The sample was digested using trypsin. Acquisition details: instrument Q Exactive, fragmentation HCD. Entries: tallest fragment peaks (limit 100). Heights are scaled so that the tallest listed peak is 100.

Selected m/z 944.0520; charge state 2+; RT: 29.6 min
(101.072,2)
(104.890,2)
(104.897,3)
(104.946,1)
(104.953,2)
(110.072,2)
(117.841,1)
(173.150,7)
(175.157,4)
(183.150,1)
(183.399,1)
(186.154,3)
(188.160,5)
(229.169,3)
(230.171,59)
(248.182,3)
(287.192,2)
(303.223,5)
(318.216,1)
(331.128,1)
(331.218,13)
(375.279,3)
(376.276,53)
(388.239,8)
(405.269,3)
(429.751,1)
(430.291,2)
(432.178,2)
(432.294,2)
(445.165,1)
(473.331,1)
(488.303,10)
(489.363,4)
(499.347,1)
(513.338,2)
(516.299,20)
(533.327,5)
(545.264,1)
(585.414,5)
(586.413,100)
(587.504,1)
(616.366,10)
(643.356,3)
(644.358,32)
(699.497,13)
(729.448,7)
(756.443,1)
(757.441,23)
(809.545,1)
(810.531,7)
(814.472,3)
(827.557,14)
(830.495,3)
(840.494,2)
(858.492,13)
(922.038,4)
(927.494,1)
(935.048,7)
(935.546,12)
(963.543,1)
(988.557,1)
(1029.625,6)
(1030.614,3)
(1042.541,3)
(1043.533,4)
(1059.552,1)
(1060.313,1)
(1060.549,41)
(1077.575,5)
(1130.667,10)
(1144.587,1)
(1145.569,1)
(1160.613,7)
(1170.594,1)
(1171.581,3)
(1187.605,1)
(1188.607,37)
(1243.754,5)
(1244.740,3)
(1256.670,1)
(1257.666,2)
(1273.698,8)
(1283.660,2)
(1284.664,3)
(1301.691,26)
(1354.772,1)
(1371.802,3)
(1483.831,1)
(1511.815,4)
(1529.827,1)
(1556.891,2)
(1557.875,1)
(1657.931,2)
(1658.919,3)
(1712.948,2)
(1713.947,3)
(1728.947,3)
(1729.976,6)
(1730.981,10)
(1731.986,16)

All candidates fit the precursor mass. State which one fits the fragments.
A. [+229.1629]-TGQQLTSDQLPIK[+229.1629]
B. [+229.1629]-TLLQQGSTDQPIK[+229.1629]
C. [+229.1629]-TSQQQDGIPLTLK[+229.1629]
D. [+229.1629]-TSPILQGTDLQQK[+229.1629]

(A)

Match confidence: 99%
Ion assignments:
Imm-Q 101.072
tag ion 230.171
a1 303.223
SDQ internal 331.128
b1 331.218
y1 376.276
b2 388.239
a3 488.303
y2 489.363
b3 516.299
y3 586.413
a4 616.366
b4 644.358
y4 699.497
a5 729.448
b5 757.441
y5-NH3 810.531
y5 827.557
a6 830.495
b6 858.492
parent-H2O^2 935.048
parent-NH3^2 935.546
y7 1029.625
b8-H2O 1042.541
b8 1060.549
y8 1130.667
a9 1160.613
b9-H2O 1170.594
b9-NH3 1171.581
b9 1188.607
y9 1243.754
a10 1273.698
b10-NH3 1284.664
b10 1301.691
y10-NH3 1354.772
y10 1371.802
y12 1556.891